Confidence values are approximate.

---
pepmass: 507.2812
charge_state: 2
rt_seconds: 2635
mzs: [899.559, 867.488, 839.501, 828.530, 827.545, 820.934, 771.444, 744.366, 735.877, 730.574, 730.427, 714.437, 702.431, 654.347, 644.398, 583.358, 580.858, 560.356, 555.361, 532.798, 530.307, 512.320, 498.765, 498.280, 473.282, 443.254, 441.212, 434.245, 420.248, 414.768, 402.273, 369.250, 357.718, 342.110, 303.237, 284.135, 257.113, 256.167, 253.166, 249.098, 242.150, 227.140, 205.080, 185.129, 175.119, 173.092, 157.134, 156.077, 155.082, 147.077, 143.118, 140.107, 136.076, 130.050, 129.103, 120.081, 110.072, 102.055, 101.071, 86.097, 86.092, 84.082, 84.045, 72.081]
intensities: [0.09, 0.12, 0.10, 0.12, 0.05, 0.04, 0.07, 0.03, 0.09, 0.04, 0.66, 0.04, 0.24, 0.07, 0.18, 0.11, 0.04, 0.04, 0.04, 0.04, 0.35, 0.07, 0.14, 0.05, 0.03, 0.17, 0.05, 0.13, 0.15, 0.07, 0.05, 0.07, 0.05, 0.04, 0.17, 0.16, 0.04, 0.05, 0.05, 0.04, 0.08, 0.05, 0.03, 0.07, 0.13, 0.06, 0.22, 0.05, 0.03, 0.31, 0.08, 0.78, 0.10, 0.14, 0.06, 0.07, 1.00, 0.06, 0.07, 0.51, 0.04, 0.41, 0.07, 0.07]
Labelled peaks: 147.077: y1 +Q | 284.135: y2 +H | 744.366: y6 | 512.320: b4 | 583.358: b5 +A | 730.427: b6 +F | 867.488: b7 +H | 434.245: b7++ | 130.050: y1-NH3 | 253.166: b2-NH3 | 555.361: a5 | 702.431: a6 | 498.280: precursor-H2O++ | 498.765: precursor-NH3++ | 84.045: imm. E-H2O | 86.097: imm. L/I | 101.071: imm. Q | 102.055: imm. E | 110.072: imm. H | 120.081: imm. F
Call: IRLEAFHQ
Estimated probability: 95%
PTMs: none; Intensity explained: 47%; From protein: Centromere protein K (CENPK, Q9BS16); Protein positions: 262-269; Organism: Homo sapiens; Precursor neutral mass: 1012.548 Da; Residues the ladder does not order: I1-R2, L3-E4

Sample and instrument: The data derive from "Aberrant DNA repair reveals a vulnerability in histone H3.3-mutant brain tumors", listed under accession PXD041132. Sample source (organism): Homo sapiens. Recorded for this sample: strain: U2OS; material: cells (histone gel bands from total extract). Proteins were subjected to digestion with trypsin. Acquisition details: instrument Q Exactive HF, fragmentation HCD.